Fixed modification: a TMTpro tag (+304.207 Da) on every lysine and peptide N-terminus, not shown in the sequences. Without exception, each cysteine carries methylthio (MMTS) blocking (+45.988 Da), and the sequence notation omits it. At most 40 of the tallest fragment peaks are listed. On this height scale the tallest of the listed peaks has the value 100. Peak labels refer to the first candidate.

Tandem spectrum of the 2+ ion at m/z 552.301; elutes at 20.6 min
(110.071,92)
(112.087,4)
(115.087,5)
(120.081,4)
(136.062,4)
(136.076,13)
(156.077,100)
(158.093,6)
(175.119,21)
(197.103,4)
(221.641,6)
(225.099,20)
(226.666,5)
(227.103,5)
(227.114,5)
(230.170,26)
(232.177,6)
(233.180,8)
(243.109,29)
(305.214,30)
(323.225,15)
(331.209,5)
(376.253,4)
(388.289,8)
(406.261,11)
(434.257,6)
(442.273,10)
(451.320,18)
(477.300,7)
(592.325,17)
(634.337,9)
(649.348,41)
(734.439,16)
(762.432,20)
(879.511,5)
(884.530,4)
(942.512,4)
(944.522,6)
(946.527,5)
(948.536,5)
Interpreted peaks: y1 = 156.077; y2 = 243.109; b1 = 406.261; b2 = 477.300; b3 = 592.325; b4 = 649.348; b5 = 762.432; b7 = 948.536; y2-H2O = 225.099; a5 = 734.439; immonium H = 110.071; whole tag = 305.214
Putative IDs: {"TADGIVSH": "high"}
PTMs: only the fixed ones; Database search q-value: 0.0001; Protein: Protein disulfide-isomerase A3 (PDIA3, P30101); Position in protein: 120-127; Cleavage: one end was not made by the enzyme; Order not fixed by the main ion series: none

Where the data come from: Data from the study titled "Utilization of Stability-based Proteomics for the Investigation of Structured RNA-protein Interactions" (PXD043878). The sample comes from Homo sapiens. Conditions of this sample: strain: LNCaP; material: nuclear lysate. Protein digestion was performed with trypsin. The mass spectrometer used was Orbitrap Exploris 480, with HCD as the fragmentation method.